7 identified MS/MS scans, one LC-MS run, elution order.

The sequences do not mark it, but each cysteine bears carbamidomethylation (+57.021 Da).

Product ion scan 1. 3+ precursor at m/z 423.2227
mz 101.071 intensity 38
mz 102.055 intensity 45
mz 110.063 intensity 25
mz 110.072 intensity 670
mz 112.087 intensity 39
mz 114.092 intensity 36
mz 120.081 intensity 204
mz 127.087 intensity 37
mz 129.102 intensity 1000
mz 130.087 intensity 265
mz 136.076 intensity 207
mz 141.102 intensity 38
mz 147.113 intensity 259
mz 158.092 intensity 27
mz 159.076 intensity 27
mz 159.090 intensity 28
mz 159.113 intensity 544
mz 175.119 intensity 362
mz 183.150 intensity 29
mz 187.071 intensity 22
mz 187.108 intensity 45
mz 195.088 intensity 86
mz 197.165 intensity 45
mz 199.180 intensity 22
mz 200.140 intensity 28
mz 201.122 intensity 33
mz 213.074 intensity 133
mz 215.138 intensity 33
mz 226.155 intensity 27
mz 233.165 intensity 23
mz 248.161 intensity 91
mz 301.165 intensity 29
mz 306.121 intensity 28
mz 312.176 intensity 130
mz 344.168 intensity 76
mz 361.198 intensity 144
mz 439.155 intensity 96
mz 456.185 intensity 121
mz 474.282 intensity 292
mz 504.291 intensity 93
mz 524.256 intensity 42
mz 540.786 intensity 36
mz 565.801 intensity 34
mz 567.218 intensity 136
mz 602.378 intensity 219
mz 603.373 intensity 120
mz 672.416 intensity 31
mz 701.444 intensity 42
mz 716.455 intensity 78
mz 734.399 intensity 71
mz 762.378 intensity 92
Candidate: HGEDQVKIWR
Match confidence: very strong
Chemical formula: C56H86N18O16
Matched intensity: 37%
Protein match: Phosphoglycerate mutase (DPMN_164016, A0A9D4ESX3)
Protein's organism: Dreissena polymorpha
Measured neutral mass: 1266.646 Da
Peak annotations:
mz 101.071 intensity 38 imm(Q)
mz 102.055 intensity 45 imm(E)
mz 110.063 intensity 25 ?
mz 110.072 intensity 670 imm(H)
mz 112.087 intensity 39 imm(R-NH3)
mz 114.092 intensity 36 ?
mz 120.081 intensity 204 ?
mz 127.087 intensity 37 ?
mz 129.102 intensity 1000 ?
mz 130.087 intensity 265 ?
mz 136.076 intensity 207 ?
mz 141.102 intensity 38 ?
mz 147.113 intensity 259 ?
mz 158.092 intensity 27 y1-NH3
mz 159.076 intensity 27 ?
mz 159.090 intensity 28 imm(W)
mz 159.113 intensity 544 ?
mz 175.119 intensity 362 y1
mz 183.150 intensity 29 ?
mz 187.071 intensity 22 ?
mz 187.108 intensity 45 ?
mz 195.088 intensity 86 b2
mz 197.165 intensity 45 ?
mz 199.180 intensity 22 ?
mz 200.140 intensity 28 ?
mz 201.122 intensity 33 ?
mz 213.074 intensity 133 ?
mz 215.138 intensity 33 ?
mz 226.155 intensity 27 ?
mz 233.165 intensity 23 ?
mz 248.161 intensity 91 ?
mz 301.165 intensity 29 ?
mz 306.121 intensity 28 b3-H2O
mz 312.176 intensity 130 ?
mz 344.168 intensity 76 y2-NH3
mz 361.198 intensity 144 y2
mz 439.155 intensity 96 b4
mz 456.185 intensity 121 ?
mz 474.282 intensity 292 y3
mz 504.291 intensity 93 ?
mz 524.256 intensity 42 ?
mz 540.786 intensity 36 ?
mz 565.801 intensity 34 y9++
mz 567.218 intensity 136 b5
mz 602.378 intensity 219 y4
mz 603.373 intensity 120 ?
mz 672.416 intensity 31 ?
mz 701.444 intensity 42 y5
mz 716.455 intensity 78 ?
mz 734.399 intensity 71 ?
mz 762.378 intensity 92 ?

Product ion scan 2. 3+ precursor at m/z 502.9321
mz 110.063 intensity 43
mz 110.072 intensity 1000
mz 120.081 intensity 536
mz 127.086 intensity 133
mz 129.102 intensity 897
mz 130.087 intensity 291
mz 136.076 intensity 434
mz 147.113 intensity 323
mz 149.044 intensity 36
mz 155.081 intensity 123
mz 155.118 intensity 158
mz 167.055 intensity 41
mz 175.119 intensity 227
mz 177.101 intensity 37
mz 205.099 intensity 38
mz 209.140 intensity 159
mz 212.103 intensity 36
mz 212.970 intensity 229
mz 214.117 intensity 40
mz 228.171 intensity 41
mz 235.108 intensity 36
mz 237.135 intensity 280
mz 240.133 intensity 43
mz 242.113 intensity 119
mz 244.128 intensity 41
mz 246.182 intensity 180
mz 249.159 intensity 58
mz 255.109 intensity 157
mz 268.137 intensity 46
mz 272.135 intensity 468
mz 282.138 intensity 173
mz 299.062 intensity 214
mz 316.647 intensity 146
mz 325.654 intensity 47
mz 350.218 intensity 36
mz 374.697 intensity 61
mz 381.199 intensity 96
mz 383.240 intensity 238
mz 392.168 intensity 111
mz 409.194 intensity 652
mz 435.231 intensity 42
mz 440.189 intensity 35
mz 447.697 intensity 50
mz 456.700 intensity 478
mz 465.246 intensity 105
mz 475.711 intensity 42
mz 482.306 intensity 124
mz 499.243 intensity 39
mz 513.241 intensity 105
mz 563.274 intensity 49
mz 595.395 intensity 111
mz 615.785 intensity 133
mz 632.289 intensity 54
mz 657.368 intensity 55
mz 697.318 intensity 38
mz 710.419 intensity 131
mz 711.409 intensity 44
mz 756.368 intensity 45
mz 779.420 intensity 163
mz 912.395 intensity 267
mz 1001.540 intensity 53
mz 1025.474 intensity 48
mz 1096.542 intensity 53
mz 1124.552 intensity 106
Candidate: DRHPGSFDIVHVK
Match confidence: very strong
Chemical formula: C67H103N21O19
Matched intensity: 77%
Protein match: 40S ribosomal protein S4 (DPMN_049234, A0A9D4HLY9)
Protein's organism: Dreissena polymorpha
Measured neutral mass: 1505.774 Da
Peak annotations:
mz 110.063 intensity 43 ?
mz 110.072 intensity 1000 imm(H)
mz 120.081 intensity 536 imm(F)
mz 127.086 intensity 133 PG-CO internal
mz 129.102 intensity 897 y1-H2O
mz 130.087 intensity 291 y1-NH3
mz 136.076 intensity 434 ?
mz 147.113 intensity 323 y1
mz 149.044 intensity 36 ?
mz 155.081 intensity 123 PG internal
mz 155.118 intensity 158 ?
mz 167.055 intensity 41 ?
mz 175.119 intensity 227 ?
mz 177.101 intensity 37 ?
mz 205.099 intensity 38 b3++
mz 209.140 intensity 159 VH-CO internal
mz 212.103 intensity 36 ?
mz 212.970 intensity 229 ?
mz 214.117 intensity 40 ?
mz 228.171 intensity 41 y2-H2O
mz 235.108 intensity 36 SF internal
mz 237.135 intensity 280 VH internal
mz 240.133 intensity 43 ?
mz 242.113 intensity 119 PGS internal
mz 244.128 intensity 41 ?
mz 246.182 intensity 180 y2
mz 249.159 intensity 58 ?
mz 255.109 intensity 157 b2-NH3
mz 268.137 intensity 46 ?
mz 272.135 intensity 468 b2
mz 282.138 intensity 173 b5++
mz 299.062 intensity 214 ?
mz 316.647 intensity 146 b6-H2O++
mz 325.654 intensity 47 b6++
mz 350.218 intensity 36 IVH internal
mz 374.697 intensity 61 ?
mz 381.199 intensity 96 a3
mz 383.240 intensity 238 y3
mz 392.168 intensity 111 b3-NH3
mz 409.194 intensity 652 b3
mz 435.231 intensity 42 ?
mz 440.189 intensity 35 ?
mz 447.697 intensity 50 b8-H2O++
mz 456.700 intensity 478 b8++
mz 465.246 intensity 105 DIVH internal
mz 475.711 intensity 42 ?
mz 482.306 intensity 124 y4
mz 499.243 intensity 39 ?
mz 513.241 intensity 105 b9++
mz 563.274 intensity 49 b5
mz 595.395 intensity 111 y5
mz 615.785 intensity 133 ?
mz 632.289 intensity 54 b6-H2O
mz 657.368 intensity 55 ?
mz 697.318 intensity 38 ?
mz 710.419 intensity 131 y6
mz 711.409 intensity 44 ?
mz 756.368 intensity 45 ?
mz 779.420 intensity 163 ?
mz 912.395 intensity 267 b8
mz 1001.540 intensity 53 y9
mz 1025.474 intensity 48 b9
mz 1096.542 intensity 53 ?
mz 1124.552 intensity 106 b10

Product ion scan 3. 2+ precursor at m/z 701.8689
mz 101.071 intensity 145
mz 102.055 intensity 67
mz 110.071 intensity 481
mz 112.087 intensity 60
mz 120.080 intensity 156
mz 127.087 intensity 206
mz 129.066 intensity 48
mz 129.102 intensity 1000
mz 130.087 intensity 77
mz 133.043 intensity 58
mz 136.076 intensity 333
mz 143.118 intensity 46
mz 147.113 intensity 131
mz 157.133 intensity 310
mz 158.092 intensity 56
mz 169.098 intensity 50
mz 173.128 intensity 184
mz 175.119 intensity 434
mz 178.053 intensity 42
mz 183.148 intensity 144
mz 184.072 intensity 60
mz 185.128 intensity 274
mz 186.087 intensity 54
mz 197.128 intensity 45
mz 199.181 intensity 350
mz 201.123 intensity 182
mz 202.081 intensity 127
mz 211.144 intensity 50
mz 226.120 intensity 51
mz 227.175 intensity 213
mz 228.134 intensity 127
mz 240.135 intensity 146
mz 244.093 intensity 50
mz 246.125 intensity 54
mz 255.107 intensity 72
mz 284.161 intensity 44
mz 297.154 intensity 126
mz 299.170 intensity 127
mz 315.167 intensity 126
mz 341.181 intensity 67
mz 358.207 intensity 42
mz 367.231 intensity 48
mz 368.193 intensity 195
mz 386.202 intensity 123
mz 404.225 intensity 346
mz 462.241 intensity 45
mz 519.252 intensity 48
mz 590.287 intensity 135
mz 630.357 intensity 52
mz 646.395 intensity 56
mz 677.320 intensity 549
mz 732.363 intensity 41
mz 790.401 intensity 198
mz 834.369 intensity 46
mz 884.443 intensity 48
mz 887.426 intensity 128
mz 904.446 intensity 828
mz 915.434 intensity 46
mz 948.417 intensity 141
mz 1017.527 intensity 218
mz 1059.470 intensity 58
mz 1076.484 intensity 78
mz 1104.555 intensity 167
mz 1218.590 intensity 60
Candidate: IANSINISADTQR
Match confidence: very strong
Chemical formula: C57H99N19O22
Matched intensity: 54%
Protein match: Ubiquitin-like domain-containing protein (DPMN_147778, A0A9D4F9M2)
Protein's organism: Dreissena polymorpha
Measured neutral mass: 1401.723 Da
Peak annotations:
mz 101.071 intensity 145 imm(Q)
mz 102.055 intensity 67 ?
mz 110.071 intensity 481 ?
mz 112.087 intensity 60 imm(R-NH3)
mz 120.080 intensity 156 ?
mz 127.087 intensity 206 ?
mz 129.066 intensity 48 ?
mz 129.102 intensity 1000 ?
mz 130.087 intensity 77 ?
mz 133.043 intensity 58 ?
mz 136.076 intensity 333 ?
mz 143.118 intensity 46 ?
mz 147.113 intensity 131 ?
mz 157.133 intensity 310 a2
mz 158.092 intensity 56 y1-NH3
mz 169.098 intensity 50 ?
mz 173.128 intensity 184 SI-CO internal
mz 175.119 intensity 434 y1
mz 178.053 intensity 42 ?
mz 183.148 intensity 144 ?
mz 184.072 intensity 60 NS-H2O internal
mz 185.128 intensity 274 b2
mz 186.087 intensity 54 AN internal
mz 197.128 intensity 45 ?
mz 199.181 intensity 350 ?
mz 201.123 intensity 182 SI internal
mz 202.081 intensity 127 NS internal
mz 211.144 intensity 50 ?
mz 226.120 intensity 51 ?
mz 227.175 intensity 213 ?
mz 228.134 intensity 127 IN internal
mz 240.135 intensity 146 ?
mz 244.093 intensity 50 ?
mz 246.125 intensity 54 ?
mz 255.107 intensity 72 ?
mz 284.161 intensity 44 ?
mz 297.154 intensity 126 NSI-H2O internal
mz 299.170 intensity 127 b3
mz 315.167 intensity 126 NSI internal
mz 341.181 intensity 67 ?
mz 358.207 intensity 42 a4
mz 367.231 intensity 48 ?
mz 368.193 intensity 195 b4-H2O
mz 386.202 intensity 123 b4
mz 404.225 intensity 346 y3
mz 462.241 intensity 45 ?
mz 519.252 intensity 48 y4
mz 590.287 intensity 135 y5
mz 630.357 intensity 52 ?
mz 646.395 intensity 56 ?
mz 677.320 intensity 549 y6
mz 732.363 intensity 41 ?
mz 790.401 intensity 198 y7
mz 834.369 intensity 46 ?
mz 884.443 intensity 48 ?
mz 887.426 intensity 128 y8-NH3
mz 904.446 intensity 828 y8
mz 915.434 intensity 46 ?
mz 948.417 intensity 141 ?
mz 1017.527 intensity 218 y9
mz 1059.470 intensity 58 ?
mz 1076.484 intensity 78 ?
mz 1104.555 intensity 167 y10
mz 1218.590 intensity 60 y11

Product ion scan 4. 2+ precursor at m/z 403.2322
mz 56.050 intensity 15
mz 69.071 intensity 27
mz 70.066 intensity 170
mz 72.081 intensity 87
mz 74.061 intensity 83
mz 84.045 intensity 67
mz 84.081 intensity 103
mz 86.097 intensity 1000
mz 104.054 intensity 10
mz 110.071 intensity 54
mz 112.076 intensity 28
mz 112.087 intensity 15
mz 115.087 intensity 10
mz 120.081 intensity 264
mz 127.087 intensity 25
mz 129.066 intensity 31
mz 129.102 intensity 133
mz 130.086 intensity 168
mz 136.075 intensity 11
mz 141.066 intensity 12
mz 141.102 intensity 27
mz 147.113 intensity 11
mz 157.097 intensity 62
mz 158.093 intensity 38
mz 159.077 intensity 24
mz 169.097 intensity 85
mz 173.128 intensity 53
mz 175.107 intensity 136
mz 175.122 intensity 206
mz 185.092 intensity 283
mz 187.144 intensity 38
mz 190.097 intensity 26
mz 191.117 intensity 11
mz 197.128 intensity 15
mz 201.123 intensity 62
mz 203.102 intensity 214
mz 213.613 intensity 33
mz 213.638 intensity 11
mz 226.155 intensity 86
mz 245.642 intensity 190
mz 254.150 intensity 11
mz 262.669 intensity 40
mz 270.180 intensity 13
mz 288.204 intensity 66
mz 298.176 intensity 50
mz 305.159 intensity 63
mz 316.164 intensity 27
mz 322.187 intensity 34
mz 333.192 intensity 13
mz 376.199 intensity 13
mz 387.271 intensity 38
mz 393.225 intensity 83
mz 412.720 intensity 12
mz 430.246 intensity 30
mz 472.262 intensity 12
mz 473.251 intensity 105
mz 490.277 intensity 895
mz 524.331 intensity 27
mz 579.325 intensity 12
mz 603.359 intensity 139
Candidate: TTIPAFR
Match confidence: very strong
Chemical formula: C37H60N10O10
Matched intensity: 70%
Protein match: Sorting nexin-2 (DPMN_100729, A0A9D4LGF3)
Protein's organism: Dreissena polymorpha
Measured neutral mass: 804.450 Da
Peak annotations:
mz 56.050 intensity 15 ?
mz 69.071 intensity 27 ?
mz 70.066 intensity 170 imm(P)
mz 72.081 intensity 87 ?
mz 74.061 intensity 83 a1
mz 84.045 intensity 67 ?
mz 84.081 intensity 103 ?
mz 86.097 intensity 1000 imm(L/I)
mz 104.054 intensity 10 ?
mz 110.071 intensity 54 ?
mz 112.076 intensity 28 ?
mz 112.087 intensity 15 imm(R-NH3)
mz 115.087 intensity 10 ?
mz 120.081 intensity 264 imm(F)
mz 127.087 intensity 25 ?
mz 129.066 intensity 31 ?
mz 129.102 intensity 133 ?
mz 130.086 intensity 168 ?
mz 136.075 intensity 11 ?
mz 141.066 intensity 12 ?
mz 141.102 intensity 27 PA-CO internal
mz 147.113 intensity 11 ?
mz 157.097 intensity 62 ?
mz 158.093 intensity 38 y1-NH3
mz 159.077 intensity 24 ?
mz 169.097 intensity 85 PA internal
mz 173.128 intensity 53 ?
mz 175.107 intensity 136 a2
mz 175.122 intensity 206 ?
mz 185.092 intensity 283 b2-H2O
mz 187.144 intensity 38 ?
mz 190.097 intensity 26 ?
mz 191.117 intensity 11 ?
mz 197.128 intensity 15 ?
mz 201.123 intensity 62 ?
mz 203.102 intensity 214 b2
mz 213.613 intensity 33 ?
mz 213.638 intensity 11 ?
mz 226.155 intensity 86 ?
mz 245.642 intensity 190 y4++
mz 254.150 intensity 11 ?
mz 262.669 intensity 40 ?
mz 270.180 intensity 13 ?
mz 288.204 intensity 66 ?
mz 298.176 intensity 50 b3-H2O
mz 305.159 intensity 63 y2-NH3
mz 316.164 intensity 27 PAF internal
mz 322.187 intensity 34 y2
mz 333.192 intensity 13 ?
mz 376.199 intensity 13 y3-NH3
mz 387.271 intensity 38 ?
mz 393.225 intensity 83 y3
mz 412.720 intensity 12 ?
mz 430.246 intensity 30 ?
mz 472.262 intensity 12 ?
mz 473.251 intensity 105 y4-NH3
mz 490.277 intensity 895 y4
mz 524.331 intensity 27 ?
mz 579.325 intensity 12 ?
mz 603.359 intensity 139 y5

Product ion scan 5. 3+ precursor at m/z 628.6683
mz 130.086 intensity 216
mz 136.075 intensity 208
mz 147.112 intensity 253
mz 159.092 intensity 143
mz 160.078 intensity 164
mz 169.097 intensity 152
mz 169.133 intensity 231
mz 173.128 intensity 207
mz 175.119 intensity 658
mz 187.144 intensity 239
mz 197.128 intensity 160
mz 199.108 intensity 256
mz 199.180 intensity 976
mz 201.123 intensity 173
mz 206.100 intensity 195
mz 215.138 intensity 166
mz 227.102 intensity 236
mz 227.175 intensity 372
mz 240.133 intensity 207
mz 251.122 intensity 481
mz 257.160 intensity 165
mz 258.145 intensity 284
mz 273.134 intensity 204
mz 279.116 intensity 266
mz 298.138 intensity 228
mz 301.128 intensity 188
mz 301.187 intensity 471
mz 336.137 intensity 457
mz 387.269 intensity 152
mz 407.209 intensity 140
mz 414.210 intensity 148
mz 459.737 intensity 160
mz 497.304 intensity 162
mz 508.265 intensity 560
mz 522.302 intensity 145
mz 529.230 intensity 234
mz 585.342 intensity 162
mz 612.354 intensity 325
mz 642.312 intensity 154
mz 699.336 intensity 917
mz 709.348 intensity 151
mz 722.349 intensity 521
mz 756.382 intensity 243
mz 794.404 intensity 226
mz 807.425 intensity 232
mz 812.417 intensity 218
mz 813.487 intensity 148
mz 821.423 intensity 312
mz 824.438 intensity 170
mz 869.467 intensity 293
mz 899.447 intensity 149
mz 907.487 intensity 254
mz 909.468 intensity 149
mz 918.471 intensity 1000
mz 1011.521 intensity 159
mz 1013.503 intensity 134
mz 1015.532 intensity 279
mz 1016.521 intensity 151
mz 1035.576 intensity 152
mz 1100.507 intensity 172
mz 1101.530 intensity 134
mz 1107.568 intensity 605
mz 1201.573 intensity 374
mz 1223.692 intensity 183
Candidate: GVGGKEVELPPVSSEIMR
Match confidence: strong
Chemical formula: C81H138N22O27S
Matched intensity: 24%
Protein match: Uncharacterized protein (DPMN_118691, A0A9D4JRB3)
Protein's organism: Dreissena polymorpha
Measured neutral mass: 1882.983 Da
Peak annotations:
mz 130.086 intensity 216 ?
mz 136.075 intensity 208 ?
mz 147.112 intensity 253 ?
mz 159.092 intensity 143 ?
mz 160.078 intensity 164 ?
mz 169.097 intensity 152 ?
mz 169.133 intensity 231 ?
mz 173.128 intensity 207 ?
mz 175.119 intensity 658 y1
mz 187.144 intensity 239 ?
mz 197.128 intensity 160 ?
mz 199.108 intensity 256 ?
mz 199.180 intensity 976 ?
mz 201.123 intensity 173 ?
mz 206.100 intensity 195 ?
mz 215.138 intensity 166 ?
mz 227.102 intensity 236 ?
mz 227.175 intensity 372 ?
mz 240.133 intensity 207 ?
mz 251.122 intensity 481 ?
mz 257.160 intensity 165 ?
mz 258.145 intensity 284 ?
mz 273.134 intensity 204 ?
mz 279.116 intensity 266 ?
mz 298.138 intensity 228 ?
mz 301.128 intensity 188 ?
mz 301.187 intensity 471 ?
mz 336.137 intensity 457 ?
mz 387.269 intensity 152 ?
mz 407.209 intensity 140 ?
mz 414.210 intensity 148 ?
mz 459.737 intensity 160 y8++
mz 497.304 intensity 162 ?
mz 508.265 intensity 560 y9++
mz 522.302 intensity 145 ?
mz 529.230 intensity 234 ?
mz 585.342 intensity 162 ?
mz 612.354 intensity 325 ?
mz 642.312 intensity 154 ?
mz 699.336 intensity 917 ?
mz 709.348 intensity 151 ?
mz 722.349 intensity 521 y6
mz 756.382 intensity 243 b8
mz 794.404 intensity 226 ?
mz 807.425 intensity 232 y14++
mz 812.417 intensity 218 ?
mz 813.487 intensity 148 ?
mz 821.423 intensity 312 y7
mz 824.438 intensity 170 ?
mz 869.467 intensity 293 b9
mz 899.447 intensity 149 ?
mz 907.487 intensity 254 ?
mz 909.468 intensity 149 ?
mz 918.471 intensity 1000 y8
mz 1011.521 intensity 159 ?
mz 1013.503 intensity 134 ?
mz 1015.532 intensity 279 y9
mz 1016.521 intensity 151 ?
mz 1035.576 intensity 152 ?
mz 1100.507 intensity 172 ?
mz 1101.530 intensity 134 ?
mz 1107.568 intensity 605 ?
mz 1201.573 intensity 374 ?
mz 1223.692 intensity 183 ?

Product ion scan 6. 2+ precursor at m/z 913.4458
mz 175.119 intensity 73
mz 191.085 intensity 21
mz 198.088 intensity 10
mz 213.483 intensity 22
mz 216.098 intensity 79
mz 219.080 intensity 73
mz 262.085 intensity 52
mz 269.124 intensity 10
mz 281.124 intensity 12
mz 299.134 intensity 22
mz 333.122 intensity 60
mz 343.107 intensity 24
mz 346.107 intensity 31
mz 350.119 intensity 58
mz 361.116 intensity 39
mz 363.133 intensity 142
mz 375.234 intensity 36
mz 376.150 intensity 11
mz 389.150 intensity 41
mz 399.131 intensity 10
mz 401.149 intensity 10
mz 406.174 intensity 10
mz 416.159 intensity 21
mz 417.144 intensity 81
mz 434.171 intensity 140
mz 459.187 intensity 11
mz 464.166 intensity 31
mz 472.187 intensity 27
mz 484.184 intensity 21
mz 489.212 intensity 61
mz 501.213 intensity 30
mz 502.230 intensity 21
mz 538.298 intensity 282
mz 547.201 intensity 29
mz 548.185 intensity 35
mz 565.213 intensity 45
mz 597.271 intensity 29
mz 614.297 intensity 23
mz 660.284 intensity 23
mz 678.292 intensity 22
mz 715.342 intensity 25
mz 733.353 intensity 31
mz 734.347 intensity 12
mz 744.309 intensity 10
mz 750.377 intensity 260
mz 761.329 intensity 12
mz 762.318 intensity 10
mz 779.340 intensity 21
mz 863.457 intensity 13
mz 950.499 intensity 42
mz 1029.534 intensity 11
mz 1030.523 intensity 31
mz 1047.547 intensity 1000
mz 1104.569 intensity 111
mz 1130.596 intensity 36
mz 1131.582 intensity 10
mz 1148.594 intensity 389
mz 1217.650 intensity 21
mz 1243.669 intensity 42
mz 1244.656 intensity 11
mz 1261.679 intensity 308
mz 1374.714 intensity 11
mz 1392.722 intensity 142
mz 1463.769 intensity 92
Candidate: TNM(+15.99)AMLTPSIPDYTVR
Match confidence: very strong
Chemical formula: C78H128N20O26S2
Matched intensity: 88%
Protein match: phosphoenolpyruvate carboxykinase (GTP) (DPMN_174514, A0A9D4E6I1)
Protein's organism: Dreissena polymorpha
Measured neutral mass: 1824.877 Da
Peak annotations:
mz 175.119 intensity 73 y1
mz 191.085 intensity 21 M(+15.99)A-CO internal
mz 198.088 intensity 10 b2-H2O
mz 213.483 intensity 22 ?
mz 216.098 intensity 79 b2
mz 219.080 intensity 73 M(+15.99)A internal
mz 262.085 intensity 52 NM(+15.99) internal
mz 269.124 intensity 10 ?
mz 281.124 intensity 12 ?
mz 299.134 intensity 22 b3-CH4SO
mz 333.122 intensity 60 NM(+15.99)A internal
mz 343.107 intensity 24 ?
mz 346.107 intensity 31 b3-NH3
mz 350.119 intensity 58 M(+15.99)AM internal
mz 361.116 intensity 39 ?
mz 363.133 intensity 142 b3
mz 375.234 intensity 36 y3
mz 376.150 intensity 11 PDY internal
mz 389.150 intensity 41 ?
mz 399.131 intensity 10 ?
mz 401.149 intensity 10 ?
mz 406.174 intensity 10 a4
mz 416.159 intensity 21 b4-H2O
mz 417.144 intensity 81 b4-NH3
mz 434.171 intensity 140 b4
mz 459.187 intensity 11 ?
mz 464.166 intensity 31 NM(+15.99)AM internal
mz 472.187 intensity 27 ?
mz 484.184 intensity 21 ?
mz 489.212 intensity 61 ?
mz 501.213 intensity 30 b5-CH4SO
mz 502.230 intensity 21 ?
mz 538.298 intensity 282 y4
mz 547.201 intensity 29 b5-H2O
mz 548.185 intensity 35 b5-NH3
mz 565.213 intensity 45 b5
mz 597.271 intensity 29 ?
mz 614.297 intensity 23 b6-CH4SO
mz 660.284 intensity 23 b6-H2O
mz 678.292 intensity 22 b6
mz 715.342 intensity 25 b7-CH4SO
mz 733.353 intensity 31 y6-NH3
mz 734.347 intensity 12 ?
mz 744.309 intensity 10 ?
mz 750.377 intensity 260 y6
mz 761.329 intensity 12 b7-H2O
mz 762.318 intensity 10 b7-NH3
mz 779.340 intensity 21 b7
mz 863.457 intensity 13 y7
mz 950.499 intensity 42 y8
mz 1029.534 intensity 11 y9-H2O
mz 1030.523 intensity 31 y9-NH3
mz 1047.547 intensity 1000 y9
mz 1104.569 intensity 111 ?
mz 1130.596 intensity 36 ?
mz 1131.582 intensity 10 ?
mz 1148.594 intensity 389 y10
mz 1217.650 intensity 21 ?
mz 1243.669 intensity 42 y11-H2O
mz 1244.656 intensity 11 y11-NH3
mz 1261.679 intensity 308 y11
mz 1374.714 intensity 11 y12-H2O
mz 1392.722 intensity 142 y12
mz 1463.769 intensity 92 y13

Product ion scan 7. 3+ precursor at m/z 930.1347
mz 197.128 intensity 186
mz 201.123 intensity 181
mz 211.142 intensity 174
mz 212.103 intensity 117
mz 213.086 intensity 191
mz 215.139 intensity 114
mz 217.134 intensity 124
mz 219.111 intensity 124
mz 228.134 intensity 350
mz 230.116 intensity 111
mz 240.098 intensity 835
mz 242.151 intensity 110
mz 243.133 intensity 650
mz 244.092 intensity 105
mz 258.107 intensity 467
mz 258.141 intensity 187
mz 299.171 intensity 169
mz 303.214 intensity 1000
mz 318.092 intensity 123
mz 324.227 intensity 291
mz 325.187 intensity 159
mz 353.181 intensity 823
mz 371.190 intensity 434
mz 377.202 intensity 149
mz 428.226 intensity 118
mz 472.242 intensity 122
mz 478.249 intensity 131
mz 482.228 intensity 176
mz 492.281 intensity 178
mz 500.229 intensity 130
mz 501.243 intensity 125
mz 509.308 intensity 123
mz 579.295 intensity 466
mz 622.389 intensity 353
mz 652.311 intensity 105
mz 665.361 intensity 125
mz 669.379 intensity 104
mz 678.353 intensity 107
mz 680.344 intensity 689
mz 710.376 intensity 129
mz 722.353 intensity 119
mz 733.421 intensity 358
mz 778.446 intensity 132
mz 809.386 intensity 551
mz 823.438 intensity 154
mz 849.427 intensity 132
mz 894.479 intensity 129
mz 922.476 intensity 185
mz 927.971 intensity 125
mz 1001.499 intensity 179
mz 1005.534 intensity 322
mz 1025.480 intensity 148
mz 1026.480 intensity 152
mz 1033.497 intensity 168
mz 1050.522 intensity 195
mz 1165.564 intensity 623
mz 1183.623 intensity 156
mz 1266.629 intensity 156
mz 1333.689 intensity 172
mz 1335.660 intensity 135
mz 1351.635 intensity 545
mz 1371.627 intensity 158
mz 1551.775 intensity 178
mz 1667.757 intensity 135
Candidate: EQLEPILANLSTQWDQLETTTTEK
Match confidence: very strong
Chemical formula: C121H194N30O45
Matched intensity: 63%
Protein match: Uncharacterized protein (DPMN_099610, A0A9D4LFY0)
Protein's organism: Dreissena polymorpha
Measured neutral mass: 2787.382 Da
Peak annotations:
mz 197.128 intensity 186 ?
mz 201.123 intensity 181 LS internal
mz 211.142 intensity 174 PI internal
mz 212.103 intensity 117 ?
mz 213.086 intensity 191 ?
mz 215.139 intensity 114 LE-CO internal
mz 217.134 intensity 124 ?
mz 219.111 intensity 124 ?
mz 228.134 intensity 350 NL internal
mz 230.116 intensity 111 a2
mz 240.098 intensity 835 b2-H2O
mz 242.151 intensity 110 QL internal
mz 243.133 intensity 650 LE internal
mz 244.092 intensity 105 DQ internal
mz 258.107 intensity 467 b2
mz 258.141 intensity 187 y2-H2O
mz 299.171 intensity 169 LAN internal
mz 303.214 intensity 1000 ?
mz 318.092 intensity 123 ?
mz 324.227 intensity 291 PIL internal
mz 325.187 intensity 159 ?
mz 353.181 intensity 823 b3-H2O
mz 371.190 intensity 434 b3
mz 377.202 intensity 149 y3
mz 428.226 intensity 118 ?
mz 472.242 intensity 122 ?
mz 478.249 intensity 131 y4
mz 482.228 intensity 176 b4-H2O
mz 492.281 intensity 178 ?
mz 500.229 intensity 130 b4
mz 501.243 intensity 125 ?
mz 509.308 intensity 123 PILAN internal
mz 579.295 intensity 466 y5
mz 622.389 intensity 353 PILANL internal
mz 652.311 intensity 105 ?
mz 665.361 intensity 125 ?
mz 669.379 intensity 104 ?
mz 678.353 intensity 107 ?
mz 680.344 intensity 689 y6
mz 710.376 intensity 129 b6
mz 722.353 intensity 119 ?
mz 733.421 intensity 358 ?
mz 778.446 intensity 132 ?
mz 809.386 intensity 551 y7
mz 823.438 intensity 154 ?
mz 849.427 intensity 132 ?
mz 894.479 intensity 129 b8
mz 922.476 intensity 185 y8
mz 927.971 intensity 125 ?
mz 1001.499 intensity 179 ?
mz 1005.534 intensity 322 ?
mz 1025.480 intensity 148 ?
mz 1026.480 intensity 152 ?
mz 1033.497 intensity 168 y9-NH3
mz 1050.522 intensity 195 y9
mz 1165.564 intensity 623 y10
mz 1183.623 intensity 156 ?
mz 1266.629 intensity 156 ?
mz 1333.689 intensity 172 ?
mz 1335.660 intensity 135 ?
mz 1351.635 intensity 545 y11
mz 1371.627 intensity 158 ?
mz 1551.775 intensity 178 ?
mz 1667.757 intensity 135 y14

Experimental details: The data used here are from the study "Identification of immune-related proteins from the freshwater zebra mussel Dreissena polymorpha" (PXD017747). The sample under study is from Dreissena polymorpha. Digested with trypsin. MS instrument: Q Exactive HF.